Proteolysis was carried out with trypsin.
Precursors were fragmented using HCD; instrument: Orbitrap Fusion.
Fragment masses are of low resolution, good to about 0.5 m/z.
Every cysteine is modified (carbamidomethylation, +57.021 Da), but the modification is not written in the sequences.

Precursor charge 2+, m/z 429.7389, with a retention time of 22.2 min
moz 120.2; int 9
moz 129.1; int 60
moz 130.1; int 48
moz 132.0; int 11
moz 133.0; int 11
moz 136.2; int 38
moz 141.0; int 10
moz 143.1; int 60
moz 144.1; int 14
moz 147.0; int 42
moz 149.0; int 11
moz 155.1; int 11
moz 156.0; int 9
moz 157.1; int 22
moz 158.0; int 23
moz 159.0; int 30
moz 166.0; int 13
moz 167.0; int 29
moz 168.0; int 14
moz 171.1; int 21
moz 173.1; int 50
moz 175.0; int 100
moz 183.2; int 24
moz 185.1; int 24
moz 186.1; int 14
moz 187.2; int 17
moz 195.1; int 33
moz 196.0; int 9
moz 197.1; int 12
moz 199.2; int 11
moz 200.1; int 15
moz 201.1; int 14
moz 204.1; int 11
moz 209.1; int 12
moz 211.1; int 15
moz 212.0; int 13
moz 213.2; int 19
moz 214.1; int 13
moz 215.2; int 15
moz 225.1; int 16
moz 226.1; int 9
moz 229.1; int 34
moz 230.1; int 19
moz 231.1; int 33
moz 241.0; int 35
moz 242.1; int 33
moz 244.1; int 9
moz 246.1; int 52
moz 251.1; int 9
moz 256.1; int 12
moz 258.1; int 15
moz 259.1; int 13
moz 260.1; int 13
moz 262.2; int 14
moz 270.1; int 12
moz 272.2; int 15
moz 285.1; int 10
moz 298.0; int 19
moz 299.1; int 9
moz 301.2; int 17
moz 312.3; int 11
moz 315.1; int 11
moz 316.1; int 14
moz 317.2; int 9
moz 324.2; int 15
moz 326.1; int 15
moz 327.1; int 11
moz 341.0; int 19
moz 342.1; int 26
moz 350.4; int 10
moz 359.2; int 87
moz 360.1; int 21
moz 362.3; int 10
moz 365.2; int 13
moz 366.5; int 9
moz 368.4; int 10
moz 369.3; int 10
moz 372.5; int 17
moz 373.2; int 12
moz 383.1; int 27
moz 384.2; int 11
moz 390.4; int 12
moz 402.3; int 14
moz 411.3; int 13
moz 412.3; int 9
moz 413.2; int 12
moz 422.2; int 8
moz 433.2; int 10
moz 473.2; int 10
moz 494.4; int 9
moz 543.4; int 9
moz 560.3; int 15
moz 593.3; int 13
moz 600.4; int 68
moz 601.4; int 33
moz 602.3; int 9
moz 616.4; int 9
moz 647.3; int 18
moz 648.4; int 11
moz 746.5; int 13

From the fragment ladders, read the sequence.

The precursor has m/z 429.7389 and charge 2+, which gives a neutral mass of 857.463 Da.

y ions read from the C-terminal end; the starting point is water plus a proton (19.018):
y1 175.0: +156.0 = R
y2 246.1: +71.1 = A
y3 359.2: +113.1 = L/I
y5 543.4: +184.2 = a gap that could be A + L/I, or P + S
y6 600.4: +57.0 = G
Spacing between the final y ion and MH+: 258.1 = a gap consistent with E + E

Sequence with mass gaps: {258.1}G{184.2}LAR. Any L could be I.

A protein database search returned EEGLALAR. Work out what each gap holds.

EE accounts for the 258.1 gap (calc. 258.085).
LA accounts for the 184.2 gap (calc. 184.121).
The whole peptide comes to 857.461 Da, against 857.463 measured.

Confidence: very high, 99%
Peak annotations:
175.0 y1 +R
246.1 y2 +A
359.2 y3 +L
543.4 y5 +LA
600.4 y6 +G
316.1 b3 +EEG
241.0 b2-H2O
298.0 b3-H2O
231.1 a2
360.1 y3 13C
601.4 y6 13C